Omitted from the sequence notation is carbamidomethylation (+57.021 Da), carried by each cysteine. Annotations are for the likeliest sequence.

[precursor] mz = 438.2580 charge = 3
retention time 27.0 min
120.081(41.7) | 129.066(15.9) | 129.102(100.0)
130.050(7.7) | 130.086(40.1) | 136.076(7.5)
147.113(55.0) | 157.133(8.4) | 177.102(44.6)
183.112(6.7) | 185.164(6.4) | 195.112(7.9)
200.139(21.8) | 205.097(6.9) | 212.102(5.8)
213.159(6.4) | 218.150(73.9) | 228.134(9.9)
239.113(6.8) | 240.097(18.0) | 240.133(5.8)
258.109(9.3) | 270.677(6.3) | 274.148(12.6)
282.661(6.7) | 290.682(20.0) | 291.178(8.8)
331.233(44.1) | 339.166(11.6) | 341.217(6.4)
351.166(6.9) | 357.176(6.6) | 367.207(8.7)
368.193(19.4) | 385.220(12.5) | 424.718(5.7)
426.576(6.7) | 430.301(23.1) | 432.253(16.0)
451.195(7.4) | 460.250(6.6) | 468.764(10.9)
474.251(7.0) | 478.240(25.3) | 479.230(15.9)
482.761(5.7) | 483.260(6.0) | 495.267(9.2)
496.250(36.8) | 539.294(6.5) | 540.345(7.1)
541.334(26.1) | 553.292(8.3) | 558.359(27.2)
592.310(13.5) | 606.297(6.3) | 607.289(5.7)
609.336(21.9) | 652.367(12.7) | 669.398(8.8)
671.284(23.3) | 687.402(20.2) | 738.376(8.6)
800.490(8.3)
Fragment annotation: {"147.113": "y1+ +K", "218.150": "y2+ +A", "331.233": "y3+ +I", "430.301": "y4+ +V", "558.359": "y5+ +Q", "687.402": "y6+ +E", "800.490": "y7+ +L", "385.220": "b3+ +QQK", "129.102": "y1-H2O+", "130.086": "y1-NH3+", "200.139": "y2-H2O+", "541.334": "y5-NH3+", "669.398": "y6-H2O+", "239.113": "b2-H2O+", "240.097": "b2-NH3+", "367.207": "b3-H2O+", "368.193": "b3-NH3+", "495.267": "b4-H2O+", "496.250": "b4-NH3+", "609.336": "b5-NH3+", "738.376": "b6-NH3+", "482.761": "b8-H2O++", "483.260": "b8-NH3++", "432.253": "prec-H2O+++", "185.164": "int(VI-CO)", "213.159": "int(VI)", "228.134": "int(QV)", "258.109": "int(EQ)", "339.166": "int(EQV-H2O)", "341.217": "int(QVI)", "357.176": "int(EQV)"}
Best candidate: QQKQLEQVIAK
Match probability: 99%
Lower-ranked matches: none in contention
PTMs: none | Elemental formula: C57H101N17O18 | Precursor mass error: +0.9 ppm | Explained intensity: 63% | Bonds covered: 8 of 10 | Protein: Fibrinogen alpha chain (FGA, P02671) | Protein positions: 200-210 | Organism: Homo sapiens | Order not fixed by the main ion series: Q1-K3

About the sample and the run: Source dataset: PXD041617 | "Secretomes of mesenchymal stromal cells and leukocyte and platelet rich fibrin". The analysed material came from Homo sapiens. Conditions of this sample: material: L-PRF conditioned medium; extract: conditioned medium, 3 kDa ultrafiltration. The proteins were cleaved with trypsin. The peptide ions were fragmented by HCD; the mass spectrometer was LTQ Orbitrap Elite.